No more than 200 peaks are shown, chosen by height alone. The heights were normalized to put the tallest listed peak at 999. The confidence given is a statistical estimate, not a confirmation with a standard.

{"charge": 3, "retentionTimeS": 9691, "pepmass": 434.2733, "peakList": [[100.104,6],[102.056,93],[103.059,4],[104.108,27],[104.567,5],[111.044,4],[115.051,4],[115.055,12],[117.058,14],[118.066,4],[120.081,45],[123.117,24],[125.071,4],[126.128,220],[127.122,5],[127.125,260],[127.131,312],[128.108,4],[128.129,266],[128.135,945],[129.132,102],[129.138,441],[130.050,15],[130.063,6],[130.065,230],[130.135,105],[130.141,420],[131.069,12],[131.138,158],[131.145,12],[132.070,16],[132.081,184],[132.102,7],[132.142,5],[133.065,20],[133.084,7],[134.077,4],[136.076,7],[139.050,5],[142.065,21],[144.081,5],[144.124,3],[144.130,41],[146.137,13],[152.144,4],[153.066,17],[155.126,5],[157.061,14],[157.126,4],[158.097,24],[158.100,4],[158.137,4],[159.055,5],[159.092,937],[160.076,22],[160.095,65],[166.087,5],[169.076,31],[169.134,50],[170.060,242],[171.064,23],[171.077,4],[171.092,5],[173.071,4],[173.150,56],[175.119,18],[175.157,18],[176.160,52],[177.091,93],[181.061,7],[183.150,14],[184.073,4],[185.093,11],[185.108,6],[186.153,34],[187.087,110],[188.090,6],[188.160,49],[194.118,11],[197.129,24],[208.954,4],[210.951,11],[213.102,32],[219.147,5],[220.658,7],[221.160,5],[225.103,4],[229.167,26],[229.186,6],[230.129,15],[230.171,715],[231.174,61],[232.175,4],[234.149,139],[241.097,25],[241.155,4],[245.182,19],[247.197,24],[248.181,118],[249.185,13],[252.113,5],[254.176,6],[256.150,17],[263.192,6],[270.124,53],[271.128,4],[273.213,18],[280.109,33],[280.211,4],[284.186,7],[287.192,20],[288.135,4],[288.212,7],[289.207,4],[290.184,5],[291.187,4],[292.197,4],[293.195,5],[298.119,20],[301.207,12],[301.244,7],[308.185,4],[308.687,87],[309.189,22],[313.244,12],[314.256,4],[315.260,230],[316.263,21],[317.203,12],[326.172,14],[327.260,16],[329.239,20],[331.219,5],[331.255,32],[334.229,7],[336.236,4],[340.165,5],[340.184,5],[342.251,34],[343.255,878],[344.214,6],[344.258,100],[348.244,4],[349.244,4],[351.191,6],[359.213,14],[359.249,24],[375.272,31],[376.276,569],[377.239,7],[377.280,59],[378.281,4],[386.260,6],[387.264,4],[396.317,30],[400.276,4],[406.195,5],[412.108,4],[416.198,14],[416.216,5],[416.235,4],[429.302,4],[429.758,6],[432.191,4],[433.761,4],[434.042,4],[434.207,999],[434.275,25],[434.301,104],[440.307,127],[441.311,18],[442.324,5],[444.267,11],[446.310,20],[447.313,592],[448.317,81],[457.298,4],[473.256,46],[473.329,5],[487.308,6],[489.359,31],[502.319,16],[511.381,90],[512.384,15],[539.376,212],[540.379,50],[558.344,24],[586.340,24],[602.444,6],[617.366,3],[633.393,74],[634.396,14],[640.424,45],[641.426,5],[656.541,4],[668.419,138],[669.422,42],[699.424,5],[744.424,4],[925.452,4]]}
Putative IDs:
1. (tmt)-LPVEWAK(tmt) (near certain)
Mods: a TMT 6/10/11-plex tag on the N-terminus and a TMT 6/10/11-plex tag on K7
Molecular formula: C57[13C]8H103N11[15N]2O14
Calculated monoisotopic mass: 1299.7957 Da
Precursor error: +1.9 ppm
Intensity explained: 69%
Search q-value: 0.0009
From protein: Uncharacterized protein (EMIHUDRAFT_102665, R1DSI4)
Protein positions: 1290-1296
Species: Emiliania huxleyi
Precursor neutral mass: 1299.798 Da
Stretches of unproven order: none
Peaks accounted for: 102.056 imm. E, 103.059 imm. E isotope, 126.128 reporter, 127.122 reporter, 127.125 reporter, 127.131 reporter, 128.129 reporter, 128.135 reporter, 129.132 reporter, 129.138 reporter, 130.135 reporter, 130.141 reporter, 131.138 reporter, 131.145 reporter, 159.092 imm. W, 160.095 imm. W isotope, 169.134 int PV-CO, 197.129 int PV, 230.171 whole tag, 231.174 whole tag isotope, 232.175 whole tag 2nd isotope, 308.687 y3-NH3 2+, 309.189 y3-NH3 2+ isotope, 315.260 a1, 316.263 a1 isotope, 317.203 y3 2+, 326.172 int PVE, 343.255 b1, 344.258 b1 isotope, 359.249 y1-NH3, 376.276 y1, 377.280 y1 isotope, 378.281 y1 2nd isotope, 429.302 y2-H2O, 434.275 prec 3+, 440.307 b2, 441.311 b2 isotope, 447.313 y2, 448.317 y2 isotope, 511.381 a3, 512.384 a3 isotope, 539.376 b3, 540.379 b3 isotope, 633.393 y3, 634.396 y3 isotope, 640.424 a4, 641.426 a4 isotope, 668.419 b4, 669.422 b4 isotope, 744.424 y4-H2O

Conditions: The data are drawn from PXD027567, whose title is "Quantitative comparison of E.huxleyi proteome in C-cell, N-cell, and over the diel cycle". Taxon: Emiliania huxleyi. Proteins were proteolysed with trypsin. The peptide ions were fragmented by HCD; the mass spectrometer was Q Exactive HF.